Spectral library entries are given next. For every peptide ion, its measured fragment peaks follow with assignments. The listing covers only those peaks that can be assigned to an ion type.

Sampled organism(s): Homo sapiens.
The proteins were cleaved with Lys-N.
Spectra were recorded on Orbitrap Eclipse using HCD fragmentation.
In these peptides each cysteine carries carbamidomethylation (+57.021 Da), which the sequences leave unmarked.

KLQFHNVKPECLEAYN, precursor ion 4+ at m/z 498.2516
```text
120.081 / 0.07 imm. F
133.061 / 0.58 y1
136.075 / 1.00 imm. Y
227.102 / 0.08 int(PE)
279.097 / 0.04 y2-NH3
296.127 / 0.04 y2
387.133 / 0.10 int(PEC)
461.241 / 0.04 b11 3+
654.370 / 0.08 b5
691.355 / 0.08 b11 2+
747.899 / 0.10 b12 2+
768.406 / 0.04 b6
812.412 / 0.06 b13 2+
812.921 / 0.07 b13 2+ isotope
847.939 / 0.06 b14 2+
867.485 / 0.08 b7
995.578 / 0.05 b8
```
Probability correct: 99%